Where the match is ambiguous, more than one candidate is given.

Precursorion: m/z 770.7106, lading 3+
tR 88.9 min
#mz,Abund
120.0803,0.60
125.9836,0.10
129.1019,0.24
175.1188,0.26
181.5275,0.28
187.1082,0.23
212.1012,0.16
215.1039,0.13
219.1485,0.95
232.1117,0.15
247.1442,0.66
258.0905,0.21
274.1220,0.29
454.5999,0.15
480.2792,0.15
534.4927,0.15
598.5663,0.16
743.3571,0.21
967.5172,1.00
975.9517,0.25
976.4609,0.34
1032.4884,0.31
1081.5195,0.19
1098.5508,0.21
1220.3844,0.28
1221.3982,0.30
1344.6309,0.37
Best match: VFITDDFKDMMPNYLSFVK
Confidence: 90%
Modified residues: none; Precursor mass error: -0.5 ppm; Explained intensity: 65%; Observed mass: 2309.110 Da; Residues whose order the peaks leave open: V1-F2, T4-K8, P12-L15, S16-K19
Fragment matches:
120.0803: immonium F
129.1019: y1-H2O
212.1012: int(PN)
219.1485: a2
247.1442: b2
480.2792: y4
967.5172: y8
975.9517: y16(2+)
976.4609: y16(2+) 13C
1032.4884: y17(2+)
1081.5195: b9
1098.5508: y9
1344.6309: y11

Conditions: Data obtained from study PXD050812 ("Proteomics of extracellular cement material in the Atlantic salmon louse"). Sample origin: Lepeophtheirus salmonis. Experimental condition: material: cement (egg string material); time: adult female; extract: SDS-PAGE gel band at 100 kDa. Proteins were digested with trypsin. How were the spectra acquired? On Orbitrap Eclipse, using HCD.